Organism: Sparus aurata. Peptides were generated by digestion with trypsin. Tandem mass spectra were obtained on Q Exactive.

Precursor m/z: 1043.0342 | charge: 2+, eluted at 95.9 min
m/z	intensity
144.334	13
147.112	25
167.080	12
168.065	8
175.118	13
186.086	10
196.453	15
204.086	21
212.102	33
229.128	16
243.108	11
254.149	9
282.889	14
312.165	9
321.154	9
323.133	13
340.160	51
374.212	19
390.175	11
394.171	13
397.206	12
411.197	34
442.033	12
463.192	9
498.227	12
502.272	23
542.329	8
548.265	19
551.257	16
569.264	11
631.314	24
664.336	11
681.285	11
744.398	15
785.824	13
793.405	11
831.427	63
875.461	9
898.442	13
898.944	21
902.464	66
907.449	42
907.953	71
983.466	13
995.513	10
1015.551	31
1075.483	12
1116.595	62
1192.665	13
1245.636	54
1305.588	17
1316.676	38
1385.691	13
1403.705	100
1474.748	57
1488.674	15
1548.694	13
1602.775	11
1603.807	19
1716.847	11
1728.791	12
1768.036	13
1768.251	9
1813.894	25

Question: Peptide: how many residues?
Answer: Residues: 20.

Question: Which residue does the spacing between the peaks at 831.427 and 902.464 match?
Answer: For a gap of 71.037, the match is alanine (A), with residue mass 71.037.

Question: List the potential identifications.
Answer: GTIPNQASAETLASLEQAQR - confident

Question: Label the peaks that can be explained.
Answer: 175.118 (y1) | 374.212 (y3) | 502.272 (y4) | 631.314 (y5) | 744.398 (y6) | 831.427 (y7) | 902.464 (y8) | 1015.551 (y9) | 1116.595 (y10) | 1245.636 (y11) | 1316.676 (y12) | 1403.705 (y13) | 1474.748 (y14) | 1716.847 (y16) | 1813.894 (y17) | 907.449 (y17²⁺) | 1385.691 (y13-H2O) | 898.442 (y17-H2O²⁺) | 898.944 (y17-NH3²⁺) | 254.149 (b3-H2O) | 664.336 (b7-H2O) | 212.102 (internal PN) | 243.108 (internal NQ) | 340.160 (internal PNQ) | 411.197 (internal PNQA) | 498.227 (internal PNQAS) | 569.264 (internal PNQASA) | 907.953 (y17²⁺ isotope)